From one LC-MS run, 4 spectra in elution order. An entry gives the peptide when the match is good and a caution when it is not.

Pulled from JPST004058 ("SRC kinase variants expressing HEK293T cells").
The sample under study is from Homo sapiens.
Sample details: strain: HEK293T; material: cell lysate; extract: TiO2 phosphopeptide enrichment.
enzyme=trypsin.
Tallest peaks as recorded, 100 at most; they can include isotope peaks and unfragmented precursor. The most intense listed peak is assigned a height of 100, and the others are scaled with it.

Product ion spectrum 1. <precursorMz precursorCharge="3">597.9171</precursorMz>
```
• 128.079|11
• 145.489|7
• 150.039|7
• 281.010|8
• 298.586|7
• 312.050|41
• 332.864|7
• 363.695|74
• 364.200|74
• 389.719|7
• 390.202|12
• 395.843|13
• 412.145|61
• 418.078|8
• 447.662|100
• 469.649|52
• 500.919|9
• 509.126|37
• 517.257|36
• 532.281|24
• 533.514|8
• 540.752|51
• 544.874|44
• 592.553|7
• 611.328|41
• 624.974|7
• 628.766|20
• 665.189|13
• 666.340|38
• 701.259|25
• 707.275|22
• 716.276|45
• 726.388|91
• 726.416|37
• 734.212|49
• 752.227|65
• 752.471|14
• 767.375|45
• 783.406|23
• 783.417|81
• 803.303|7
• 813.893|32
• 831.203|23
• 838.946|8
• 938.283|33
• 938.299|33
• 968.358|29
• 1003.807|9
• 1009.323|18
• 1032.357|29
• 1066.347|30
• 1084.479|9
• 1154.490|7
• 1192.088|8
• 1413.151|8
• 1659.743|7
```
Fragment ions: 390.202 (y4), 532.281 (y6 +AA), 726.388 (y8 +PP), 363.695 (y8++), 783.406 (y9 +G), 665.189 (b6), 752.227 (b7 +S), 938.283 (b9 +AD), 469.649 (b9++), 1009.323 (b10 +A), 1066.347 (b11 +G), 611.328 (y7-H2O), 734.212 (b7-H2O), 968.358 (b11-H3PO4)
Sequence: HS(+79.97)STGDSADAGPPAAGSAR
Est. probability: 55%
Close rivals: HSS(+79.97)TGDSADAGPPAAGSAR (25%); HSST(+79.97)GDSADAGPPAAGSAR (10%)
Protein's organism: Homo sapiens; Measured neutral mass: 1790.729 Da

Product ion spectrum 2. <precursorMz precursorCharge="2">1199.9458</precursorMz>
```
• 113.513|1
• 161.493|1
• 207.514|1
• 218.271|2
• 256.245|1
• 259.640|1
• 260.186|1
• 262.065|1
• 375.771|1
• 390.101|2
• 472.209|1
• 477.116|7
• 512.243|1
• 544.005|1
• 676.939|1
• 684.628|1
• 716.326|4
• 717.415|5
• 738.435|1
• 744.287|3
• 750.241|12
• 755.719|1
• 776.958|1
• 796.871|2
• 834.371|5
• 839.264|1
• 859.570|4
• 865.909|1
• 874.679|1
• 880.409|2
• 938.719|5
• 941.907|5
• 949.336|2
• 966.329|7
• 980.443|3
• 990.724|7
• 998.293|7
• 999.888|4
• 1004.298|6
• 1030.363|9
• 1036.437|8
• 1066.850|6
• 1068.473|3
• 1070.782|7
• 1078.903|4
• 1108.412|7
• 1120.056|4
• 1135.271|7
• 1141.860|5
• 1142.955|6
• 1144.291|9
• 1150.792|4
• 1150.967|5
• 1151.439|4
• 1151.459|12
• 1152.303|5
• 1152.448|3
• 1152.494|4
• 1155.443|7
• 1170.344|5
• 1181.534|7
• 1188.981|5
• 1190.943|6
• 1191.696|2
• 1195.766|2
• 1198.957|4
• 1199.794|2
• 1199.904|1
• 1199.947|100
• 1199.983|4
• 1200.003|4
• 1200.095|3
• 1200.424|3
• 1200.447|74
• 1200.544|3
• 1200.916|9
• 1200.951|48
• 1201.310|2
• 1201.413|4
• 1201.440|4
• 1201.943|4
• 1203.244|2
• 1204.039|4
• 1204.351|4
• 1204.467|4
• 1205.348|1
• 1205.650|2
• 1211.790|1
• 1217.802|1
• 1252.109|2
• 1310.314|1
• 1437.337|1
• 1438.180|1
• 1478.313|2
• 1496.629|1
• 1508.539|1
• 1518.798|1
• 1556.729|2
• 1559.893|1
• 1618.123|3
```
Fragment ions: 716.326 (y6), 980.443 (y8 +TY), 1204.467 (y10 +GS(+79.97)), 966.329 (b10), 1150.967 (p-H3PO4++), 1190.943 (p-H2O++), 1199.947 (p++), 1151.459 (p-H3PO4++ 13C)
Sequence: EDSC(+57.02)SGSDAGSAAGS(+79.97)TYEPSPMR
Est. probability: 25%
Close rivals: EDSC(+57.02)SGSDAGSAAGSTYEPS(+79.97)PMR (20%); EDSC(+57.02)SGSDAGSAAGSTY(+79.97)EPSPMR (15%)
Measured neutral mass: 2397.877 Da

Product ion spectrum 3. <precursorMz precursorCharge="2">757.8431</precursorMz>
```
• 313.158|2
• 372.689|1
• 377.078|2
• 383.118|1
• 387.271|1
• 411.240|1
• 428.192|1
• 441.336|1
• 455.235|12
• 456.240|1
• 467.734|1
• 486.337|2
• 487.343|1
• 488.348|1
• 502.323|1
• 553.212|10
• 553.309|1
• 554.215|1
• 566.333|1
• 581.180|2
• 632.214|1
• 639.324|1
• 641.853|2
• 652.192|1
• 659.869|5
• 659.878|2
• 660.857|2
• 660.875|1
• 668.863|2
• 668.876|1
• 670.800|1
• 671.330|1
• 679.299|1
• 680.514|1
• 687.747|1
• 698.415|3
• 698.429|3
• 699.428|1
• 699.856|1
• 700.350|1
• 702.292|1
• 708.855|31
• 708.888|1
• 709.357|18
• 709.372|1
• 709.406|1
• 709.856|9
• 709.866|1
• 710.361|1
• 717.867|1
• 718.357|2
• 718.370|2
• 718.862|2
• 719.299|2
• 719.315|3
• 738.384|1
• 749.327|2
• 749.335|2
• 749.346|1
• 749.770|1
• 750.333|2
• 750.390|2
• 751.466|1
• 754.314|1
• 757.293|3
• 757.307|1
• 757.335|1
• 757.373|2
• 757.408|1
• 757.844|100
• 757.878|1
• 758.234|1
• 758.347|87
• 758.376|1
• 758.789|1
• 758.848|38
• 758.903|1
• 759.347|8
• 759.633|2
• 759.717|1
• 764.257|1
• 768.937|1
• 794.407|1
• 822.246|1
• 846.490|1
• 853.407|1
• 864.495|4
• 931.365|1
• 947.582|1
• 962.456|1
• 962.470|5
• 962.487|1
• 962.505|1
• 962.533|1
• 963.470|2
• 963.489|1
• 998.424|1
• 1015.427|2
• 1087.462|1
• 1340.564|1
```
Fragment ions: 387.271 (y3 +VLR), 486.337 (y4 +V), 698.415 (y6 +PD), 962.470 (y8 +PS(+79.97)), 553.212 (b4), 1340.564 (b11), 864.495 (y8-H3PO4), 455.235 (b4-H3PO4), 931.365 (b8-H3PO4), 708.855 (p-H3PO4++), 749.327 (p-NH3++), 757.844 (p++), 456.240 (b4-H3PO4 13C), 487.343 (y4 13C), 554.215 (b4 13C), 709.357 (p-H3PO4++ 13C), 709.856 (p-H3PO4++ 13C2), 710.361 (p-H3PO4++ 13C3), 758.347 (p++ 13C), 758.848 (p++ 13C2), 759.347 (p++ 13C3)
Sequence: SRQT(+79.97)PS(+79.97)PDVVLR
Est. probability: 85%
Close rivals: S(+79.97)RQTPS(+79.97)PDVVLR (15%)
Theoretical neutral mass: 1513.6691 Da; Bonds covered: 5 of 11; Protein's organism: Homo sapiens; Measured neutral mass: 1513.672 Da; Order not shown by the fragments: S1-T4, P5-S6, P7-D8, V10-L11

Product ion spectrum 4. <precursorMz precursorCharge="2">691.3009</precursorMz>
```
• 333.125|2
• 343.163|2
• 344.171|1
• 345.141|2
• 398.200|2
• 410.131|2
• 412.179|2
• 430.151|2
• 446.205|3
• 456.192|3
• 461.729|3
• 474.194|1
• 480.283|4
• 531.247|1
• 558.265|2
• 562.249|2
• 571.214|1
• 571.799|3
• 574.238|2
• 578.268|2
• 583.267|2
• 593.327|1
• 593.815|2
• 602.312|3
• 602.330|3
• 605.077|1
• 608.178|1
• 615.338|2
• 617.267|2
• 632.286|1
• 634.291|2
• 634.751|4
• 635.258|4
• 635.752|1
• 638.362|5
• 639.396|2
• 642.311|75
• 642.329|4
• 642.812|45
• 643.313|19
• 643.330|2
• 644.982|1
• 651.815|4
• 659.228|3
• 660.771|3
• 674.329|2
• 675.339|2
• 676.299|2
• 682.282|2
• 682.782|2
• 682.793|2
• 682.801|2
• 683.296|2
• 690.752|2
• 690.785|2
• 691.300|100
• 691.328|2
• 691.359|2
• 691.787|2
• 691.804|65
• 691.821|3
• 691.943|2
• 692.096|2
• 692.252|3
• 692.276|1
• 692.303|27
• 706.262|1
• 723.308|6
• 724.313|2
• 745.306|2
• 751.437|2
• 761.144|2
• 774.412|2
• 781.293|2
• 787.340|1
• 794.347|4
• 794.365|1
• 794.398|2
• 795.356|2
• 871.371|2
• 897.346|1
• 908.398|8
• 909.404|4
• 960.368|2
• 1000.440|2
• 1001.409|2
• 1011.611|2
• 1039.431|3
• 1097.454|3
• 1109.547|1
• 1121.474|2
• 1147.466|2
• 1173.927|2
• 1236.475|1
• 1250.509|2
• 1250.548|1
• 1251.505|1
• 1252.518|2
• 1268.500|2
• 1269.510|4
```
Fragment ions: 480.283 (y4), 723.308 (y5 +Y(+79.97)), 794.347 (y6 +A), 908.398 (y7 +N), 1039.431 (y8 +M), 1268.500 (y11 +GDG), 634.751 (y11++), 343.163 (b4), 474.194 (b5 +M), 1250.509 (y11-H2O), 456.192 (b5-H2O), 571.214 (b6-NH3), 446.205 (a5), 642.311 (p-H3PO4++), 682.282 (p-H2O++), 682.782 (p-NH3++), 691.300 (p++), 635.258 (y11++ 13C), 642.812 (p-H3PO4++ 13C), 643.313 (p-H3PO4++ 13C2), 724.313 (y5 13C), 795.356 (y6 13C), 909.404 (y7 13C), 1251.505 (y11-H2O 13C), 1252.518 (y11-H2O 13C2)
Sequence: IGDGMNAY(+79.97)VAYK
Est. probability: 95%
Theoretical neutral mass: 1380.5785 Da; Bonds covered: 6 of 11; Protein's organism: Homo sapiens; Measured neutral mass: 1380.587 Da; Order not shown by the fragments: G2-G4, V9-K12